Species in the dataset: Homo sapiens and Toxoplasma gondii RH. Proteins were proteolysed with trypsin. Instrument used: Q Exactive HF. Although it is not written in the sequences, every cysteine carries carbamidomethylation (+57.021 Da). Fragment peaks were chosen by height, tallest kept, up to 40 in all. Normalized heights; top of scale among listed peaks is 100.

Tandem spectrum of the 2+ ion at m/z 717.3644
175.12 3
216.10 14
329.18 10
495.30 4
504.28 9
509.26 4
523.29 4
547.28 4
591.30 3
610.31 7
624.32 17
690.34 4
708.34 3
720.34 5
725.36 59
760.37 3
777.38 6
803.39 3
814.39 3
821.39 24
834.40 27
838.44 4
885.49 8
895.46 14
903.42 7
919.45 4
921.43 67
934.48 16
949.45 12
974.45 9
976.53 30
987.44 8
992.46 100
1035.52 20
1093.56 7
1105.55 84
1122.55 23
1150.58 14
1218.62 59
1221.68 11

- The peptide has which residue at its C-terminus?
  Residue: arginine (R).

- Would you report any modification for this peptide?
  No, nothing to report.

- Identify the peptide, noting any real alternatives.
  1. SQILASGSADETVR | 0.99

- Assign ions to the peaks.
  y1	175.12
b2	216.10
b3	329.18
b5-H2O	495.30
y4	504.28
y6	690.34
y7	777.38
y8	834.40
y9-H2O	903.42
y9	921.43
y10-H2O	974.45
y10	992.46
y11	1105.55
y12	1218.62

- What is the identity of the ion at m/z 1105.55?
  The signal at m/z 1105.55 corresponds to y11, namely the last 11 residues (LASGSADETVR), charge 1+.

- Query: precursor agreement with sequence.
  The theoretical value, m/z 717.3652, yields a relative error of -1.1 ppm.